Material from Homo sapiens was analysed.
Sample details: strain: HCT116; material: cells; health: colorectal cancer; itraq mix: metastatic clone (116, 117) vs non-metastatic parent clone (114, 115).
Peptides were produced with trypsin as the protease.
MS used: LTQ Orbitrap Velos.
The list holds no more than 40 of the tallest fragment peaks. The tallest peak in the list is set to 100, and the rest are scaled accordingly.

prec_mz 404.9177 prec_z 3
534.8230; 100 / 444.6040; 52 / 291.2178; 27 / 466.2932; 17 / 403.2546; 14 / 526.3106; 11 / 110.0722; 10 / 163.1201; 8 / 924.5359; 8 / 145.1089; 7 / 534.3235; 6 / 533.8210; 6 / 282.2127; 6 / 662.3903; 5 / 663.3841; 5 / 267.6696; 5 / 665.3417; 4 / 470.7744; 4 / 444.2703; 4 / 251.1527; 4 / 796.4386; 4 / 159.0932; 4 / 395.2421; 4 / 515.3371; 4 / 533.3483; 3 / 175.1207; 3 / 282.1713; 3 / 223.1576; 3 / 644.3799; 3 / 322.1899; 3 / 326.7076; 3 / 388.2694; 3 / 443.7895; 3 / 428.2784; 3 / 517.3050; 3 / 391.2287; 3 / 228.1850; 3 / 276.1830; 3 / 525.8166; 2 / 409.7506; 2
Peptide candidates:
1. [iTRAQ4plex]-HLREELK[iTRAQ4plex] (0.99)
PTMs: an iTRAQ 4-plex tag on the N-terminus and an iTRAQ 4-plex tag on K7; Molecular formula: C48[13C]6H93N15[15N]2O14; Bonds covered: 5 of 6; Protein: Golgin subfamily B member 1 (GOLGB1, Q14789); Residues: 1200-1206; Protein's organism: Homo sapiens; Precursor neutral mass: 1211.731 Da; Order not shown by the fragments: E5-L6
Marked peaks: 110.07 H immonium, 267.67 b3-NH3²⁺, 276.18 b3²⁺, 282.17 b1, 291.22 y1, 409.75 y5²⁺, 466.29 y6²⁺, 515.34 y3-H2O, 533.35 y3, 644.38 y4-H2O, 662.39 y4